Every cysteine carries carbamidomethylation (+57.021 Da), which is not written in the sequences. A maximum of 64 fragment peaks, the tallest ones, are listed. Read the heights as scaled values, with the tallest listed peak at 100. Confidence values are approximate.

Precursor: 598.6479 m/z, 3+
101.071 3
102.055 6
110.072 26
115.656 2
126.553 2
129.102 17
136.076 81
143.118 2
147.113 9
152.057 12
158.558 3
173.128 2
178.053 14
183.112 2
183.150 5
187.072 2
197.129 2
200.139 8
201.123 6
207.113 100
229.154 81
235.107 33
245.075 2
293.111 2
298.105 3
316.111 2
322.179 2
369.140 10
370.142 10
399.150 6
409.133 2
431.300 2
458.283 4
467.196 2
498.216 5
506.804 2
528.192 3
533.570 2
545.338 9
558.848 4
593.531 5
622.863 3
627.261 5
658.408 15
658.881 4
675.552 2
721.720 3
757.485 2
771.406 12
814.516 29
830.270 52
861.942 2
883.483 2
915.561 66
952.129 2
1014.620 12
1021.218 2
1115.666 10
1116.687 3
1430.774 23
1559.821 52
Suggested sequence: AYEDAETVTGVINGKVK
Match probability: 99%
Modifications: none
Theoretical neutral mass: 1792.9207 Da
Error: +0.7 ppm
Intensity explained: 72%
Protein: Small ribosomal subunit protein bS1 (rpsA, P0AG69)
Species: Escherichia coli
Neutral mass: 1792.922 Da
Matched peaks:
102.055 imm. E
129.102 y(1)-H2O+
136.076 imm. Y
147.113 y(1)+
173.128 int. TV-CO
183.112 int. TV-H2O
187.072 int. DA
201.123 int. TV
207.113 a(2)+
229.154 y(2)-NH3+
235.107 b(2)+
245.075 int. ED
293.111 int. YE
298.105 int. EDA-H2O
316.111 int. EDA
431.300 y(4)+
458.283 y(9)++
545.338 y(5)+
622.863 y(12)++
757.485 y(7)+
771.406 y(15)-H2O++
814.516 y(8)+
861.942 y(16)++
915.561 y(9)+
1014.620 y(10)+
1115.666 y(11)+
1430.774 y(14)+
1559.821 y(15)+

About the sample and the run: Organism: Escherichia coli. Conditions of this sample: strain: chi1488 (minicell-producing); material: minicells (cell poles); extract: anti-GFP pull-down of MS2-GFP-bound RNA, on-bead tryptic digest. Enzyme: trypsin. Instrument = Q Exactive Plus. Charge deconvolution was applied to those fragments whose charge was readable.